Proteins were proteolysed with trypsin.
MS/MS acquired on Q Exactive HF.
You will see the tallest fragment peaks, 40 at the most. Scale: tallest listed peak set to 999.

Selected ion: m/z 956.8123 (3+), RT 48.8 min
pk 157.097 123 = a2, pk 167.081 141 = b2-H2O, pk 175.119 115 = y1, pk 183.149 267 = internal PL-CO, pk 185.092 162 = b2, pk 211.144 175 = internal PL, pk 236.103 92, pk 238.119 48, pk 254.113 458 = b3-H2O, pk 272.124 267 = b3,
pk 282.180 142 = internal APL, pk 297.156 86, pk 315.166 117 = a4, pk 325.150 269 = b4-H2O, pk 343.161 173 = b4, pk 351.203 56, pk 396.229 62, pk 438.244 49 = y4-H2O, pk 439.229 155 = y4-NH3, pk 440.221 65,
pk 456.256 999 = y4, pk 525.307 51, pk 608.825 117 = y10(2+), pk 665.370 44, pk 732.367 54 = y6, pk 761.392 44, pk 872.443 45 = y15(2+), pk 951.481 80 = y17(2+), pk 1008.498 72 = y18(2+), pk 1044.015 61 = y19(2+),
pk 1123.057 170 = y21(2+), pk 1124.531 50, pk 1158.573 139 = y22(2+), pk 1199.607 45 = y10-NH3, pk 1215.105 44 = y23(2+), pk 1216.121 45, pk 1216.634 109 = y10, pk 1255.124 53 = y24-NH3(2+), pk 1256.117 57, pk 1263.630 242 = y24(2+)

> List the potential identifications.
PSSAPLAGTANGTLNANDNITRFEPPSR (0.99)

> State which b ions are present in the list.
b2, b3 and b4.

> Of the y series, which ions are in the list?
y1, y4, y6, y10, y15, y17, y18, y19, y21, y22, y23 and y24.

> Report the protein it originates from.
ATP citrate synthase (ALT_0409, A0AAN4PBH4, Aspergillus lentulus), residues 2 to 29 (not unique: other genes encoding it, 1).

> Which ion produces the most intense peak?
m/z: 456.256 | Ion: y4 | Description: the last 4 residues (PPSR), charge 1+